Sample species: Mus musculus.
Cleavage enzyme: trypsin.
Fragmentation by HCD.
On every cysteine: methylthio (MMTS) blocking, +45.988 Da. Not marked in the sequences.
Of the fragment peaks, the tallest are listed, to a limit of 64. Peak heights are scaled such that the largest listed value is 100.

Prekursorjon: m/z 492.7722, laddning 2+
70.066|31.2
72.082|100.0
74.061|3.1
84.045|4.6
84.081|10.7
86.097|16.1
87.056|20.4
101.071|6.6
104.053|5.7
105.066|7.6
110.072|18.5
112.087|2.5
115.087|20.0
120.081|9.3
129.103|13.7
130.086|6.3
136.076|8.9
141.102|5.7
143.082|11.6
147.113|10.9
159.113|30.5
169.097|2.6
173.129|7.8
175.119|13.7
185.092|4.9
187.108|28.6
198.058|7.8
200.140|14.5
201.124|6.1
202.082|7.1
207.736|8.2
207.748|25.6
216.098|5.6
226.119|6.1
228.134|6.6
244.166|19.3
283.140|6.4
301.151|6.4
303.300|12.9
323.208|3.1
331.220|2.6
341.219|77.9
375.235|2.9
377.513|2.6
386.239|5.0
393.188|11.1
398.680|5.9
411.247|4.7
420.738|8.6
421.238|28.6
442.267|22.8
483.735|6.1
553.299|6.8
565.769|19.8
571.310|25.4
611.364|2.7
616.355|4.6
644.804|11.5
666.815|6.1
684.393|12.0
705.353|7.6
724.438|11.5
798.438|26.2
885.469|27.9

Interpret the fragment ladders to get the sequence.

The precursor ion at m/z 492.7722 carries charge 2+, so its neutral mass is 983.530 Da.

y series, C-terminal residue first, counted from water plus a proton (19.018):
y1 147.113: +128.095 = K
y2 244.166: +97.053 = P
y3 341.219: +97.053 = P
y4 442.267: +101.048 = T
y5 571.310: +129.043 = E
y6 684.393: +113.083 = L/I
y7 798.438: +114.045 = N
y8 885.469: +87.031 = S
The last y ion falls 99.07 short of MH+, which corresponds to V

From a start of one proton (1.007), the b ions read from the N-terminal end:
b2 187.108: +186.101 = possibly S + V (order not shown)
b3 301.151: +114.043 = N

The matched peptide is VSNIETPPK, calculated mass 983.529 Da. Telling L from I takes more than these masses.

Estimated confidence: 99%
Fragment matches:
  147.11 y1
  244.17 y2
  341.22 y3
  442.27 y4
  571.31 y5
  684.39 y6
  798.44 y7
  885.47 y8
  187.11 b2
  301.15 b3
  129.10 y1-H2O
  130.09 y1-NH3
  323.21 y3-H2O
  553.30 y5-H2O
  169.10 b2-H2O
  283.14 b3-H2O
  159.11 a2
  200.14 int(NI-CO)
  202.08 int(SN)
  228.13 int(NI)
  70.07 imm(P)
  72.08 imm(V)
  74.06 imm(T)
  84.05 imm(E-H2O)
  84.08 imm(K-NH3)
  86.10 imm(L/I)
  87.06 imm(N)